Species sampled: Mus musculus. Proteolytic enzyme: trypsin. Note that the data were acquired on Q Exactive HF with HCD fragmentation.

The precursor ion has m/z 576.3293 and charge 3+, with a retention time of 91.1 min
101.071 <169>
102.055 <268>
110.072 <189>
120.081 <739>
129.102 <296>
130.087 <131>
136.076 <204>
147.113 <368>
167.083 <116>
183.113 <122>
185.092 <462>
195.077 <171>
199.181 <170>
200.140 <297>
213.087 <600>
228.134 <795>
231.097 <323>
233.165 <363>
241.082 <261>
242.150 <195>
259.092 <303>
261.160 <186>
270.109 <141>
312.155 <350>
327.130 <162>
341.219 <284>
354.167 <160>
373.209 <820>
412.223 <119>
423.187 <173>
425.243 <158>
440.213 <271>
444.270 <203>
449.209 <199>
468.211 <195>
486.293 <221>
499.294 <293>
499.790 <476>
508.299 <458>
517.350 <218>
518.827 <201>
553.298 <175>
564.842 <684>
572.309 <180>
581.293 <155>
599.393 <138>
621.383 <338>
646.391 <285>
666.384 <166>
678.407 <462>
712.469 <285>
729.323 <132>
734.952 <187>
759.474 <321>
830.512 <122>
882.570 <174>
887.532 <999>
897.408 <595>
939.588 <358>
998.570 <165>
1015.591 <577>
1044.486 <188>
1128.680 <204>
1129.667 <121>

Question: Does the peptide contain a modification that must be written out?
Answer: None to report.

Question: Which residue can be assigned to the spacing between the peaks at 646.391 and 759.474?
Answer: The gap comes to 113.083. The residue that fits is leucine or isoleucine (L/I), residue mass 113.084.

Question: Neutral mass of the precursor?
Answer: 1725.966 Da, obtained as 3 × (m/z − 1.00728).

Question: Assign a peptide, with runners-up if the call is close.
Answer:
1. EELNIIQGALELRTK: near certain

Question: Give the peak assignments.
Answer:
mz,ion
101.071,Q immonium
102.055,a1
129.102,y1-H2O
130.087,y1-NH3
147.113,y1
200.140,internal LN-CO
228.134,internal LN
231.097,a2
241.082,b2-H2O
242.150,internal IQ
259.092,b2
341.219,internal LNI
354.167,b3-H2O
444.270,y8^2
468.211,b4-H2O
499.294,y9-H2O^2
499.790,y9-NH3^2
508.299,y9^2
517.350,y4
564.842,y10^2
581.293,b5-H2O
621.383,y11^2
646.391,y5
678.407,y12^2
734.952,y13^2
759.474,y6
830.512,y7
887.532,y8
998.570,y9-NH3
1015.591,y9
1128.680,y10

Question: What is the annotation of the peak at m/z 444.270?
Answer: At m/z 444.270: y8^2, corresponding to the last 8 residues (GALELRTK), charge 2+.

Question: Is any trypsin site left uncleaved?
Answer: Missed sites: 1, after R13.